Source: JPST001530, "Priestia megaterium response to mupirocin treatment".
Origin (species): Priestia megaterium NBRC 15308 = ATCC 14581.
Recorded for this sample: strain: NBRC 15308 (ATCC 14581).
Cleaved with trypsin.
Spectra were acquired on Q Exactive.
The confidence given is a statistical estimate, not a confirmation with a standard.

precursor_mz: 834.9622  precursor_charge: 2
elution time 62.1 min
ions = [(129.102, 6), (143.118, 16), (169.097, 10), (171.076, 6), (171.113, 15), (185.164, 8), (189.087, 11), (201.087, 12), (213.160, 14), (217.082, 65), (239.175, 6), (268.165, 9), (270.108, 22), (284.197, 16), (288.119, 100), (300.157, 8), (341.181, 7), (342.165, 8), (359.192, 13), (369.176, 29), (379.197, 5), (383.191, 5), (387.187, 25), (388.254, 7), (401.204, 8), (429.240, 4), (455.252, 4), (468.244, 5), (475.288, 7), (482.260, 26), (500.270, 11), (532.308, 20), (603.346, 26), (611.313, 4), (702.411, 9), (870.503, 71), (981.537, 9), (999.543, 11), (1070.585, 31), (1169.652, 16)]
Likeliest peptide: SEAVLVAEPAVAGSGALK
Est. probability: 99%
Could also be: nothing close
Modified residues: none | Mass error: +0.3 ppm | Bonds covered: 12 of 17 | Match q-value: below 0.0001 | Protein match: Peptidase M20/M25/M40 family protein (BG04_2619, A0A0B6AJM8) | Residues: 166-183 | Neutral mass: 1667.910 Da | Residues the ladder does not order: S1-E2, P9-A10, G15-K18
Assignments:
- y4, 388.254
- y5, 475.288
- y6, 532.308
- y7, 603.346
- y8, 702.411
- y10, 870.503
- y11, 999.543
- y12, 1070.585
- y13, 1169.652
- b2, 217.082
- b3, 288.119
- b4, 387.187
- b5, 500.270
- y1-H2O, 129.102
- y11-H2O, 981.537
- b3-H2O, 270.108
- b4-H2O, 369.176
- b5-H2O, 482.260
- a2, 189.087
- a4, 359.192
- internal AV-CO, 143.118
- internal PA, 169.097
- internal AV, 171.113
- internal VL-CO, 185.164
- internal EA, 201.087
- internal VL, 213.160
- internal PAV, 268.165
- internal AVL, 284.197
- internal EAV, 300.157